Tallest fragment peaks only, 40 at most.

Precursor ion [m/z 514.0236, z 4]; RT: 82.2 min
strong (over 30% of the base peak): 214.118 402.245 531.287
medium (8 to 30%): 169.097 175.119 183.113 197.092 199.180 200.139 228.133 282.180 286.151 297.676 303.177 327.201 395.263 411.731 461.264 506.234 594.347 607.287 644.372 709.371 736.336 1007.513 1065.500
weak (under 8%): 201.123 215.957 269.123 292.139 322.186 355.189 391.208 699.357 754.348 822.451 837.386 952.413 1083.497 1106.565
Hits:
1) VNIIDTPGHVDFTIEVQR	confident, 99%
Modified residues: none | Chemical formula: C91H145N25O29 | Theoretical neutral mass: 2052.0640 Da | Precursor error: +0.6 ppm | Bond coverage: 9 of 17 | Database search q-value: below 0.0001 | Protein: Elongation factor G (fusA, Q8DVV4) | Protein's organism: Streptococcus mutans | Neutral mass: 2052.065 Da
Assignments: y4 at 531.287, b2 at 214.118, y3 at 402.245, y1 at 175.119, b3 at 327.201, y5 at 644.372, y2-NH3 at 286.151, y2 at 303.177, int(NI-CO) at 200.139, b2-NH3 at 197.092, int(PGHVD) at 506.234, int(NI) at 228.133, y8 at 1007.513, int(PGH) at 292.139, y12++ at 699.357, int(PGHV) at 391.208

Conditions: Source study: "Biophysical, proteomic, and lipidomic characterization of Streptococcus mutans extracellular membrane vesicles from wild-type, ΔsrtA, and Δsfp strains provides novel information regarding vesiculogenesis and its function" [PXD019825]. The sample is from Streptococcus mutans serotype C. The sample: material: cytoplasmic membrane; medium: Terleckyj defined medium; genotype: srtA deletion. Protease used: trypsin. Which instrument? Q Exactive HF.